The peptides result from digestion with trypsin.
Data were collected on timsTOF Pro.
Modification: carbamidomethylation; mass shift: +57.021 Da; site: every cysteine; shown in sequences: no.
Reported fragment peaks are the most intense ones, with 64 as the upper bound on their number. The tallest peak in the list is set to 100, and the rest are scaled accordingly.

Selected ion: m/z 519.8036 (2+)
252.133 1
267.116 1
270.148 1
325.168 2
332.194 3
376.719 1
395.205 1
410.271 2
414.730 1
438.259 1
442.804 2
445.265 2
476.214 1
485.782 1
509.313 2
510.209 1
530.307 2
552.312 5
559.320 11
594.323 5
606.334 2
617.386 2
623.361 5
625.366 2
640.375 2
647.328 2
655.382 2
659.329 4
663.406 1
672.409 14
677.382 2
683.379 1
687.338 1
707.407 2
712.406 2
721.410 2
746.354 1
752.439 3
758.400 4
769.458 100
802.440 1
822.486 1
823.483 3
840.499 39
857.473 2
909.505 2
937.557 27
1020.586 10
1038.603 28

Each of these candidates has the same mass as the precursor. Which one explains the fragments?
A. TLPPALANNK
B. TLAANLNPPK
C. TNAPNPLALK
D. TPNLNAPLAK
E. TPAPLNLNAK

Answer: E
The counts of b and y ions that match are 2 for A, 1 for B, 1 for C, 2 for D and 9 for E.

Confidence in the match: 0.99
Fragment annotation:
252.133  b3-H2O
270.148  b3
332.194  y3
376.719  y7-NH3^2
552.312  internal PLNLN
559.320  y5
594.323  b6
655.382  y6-NH3
672.409  y6
707.407  b7
752.439  y7-NH3
769.458  y7
823.483  y8-NH3
840.499  y8
937.557  y9
1038.603  parent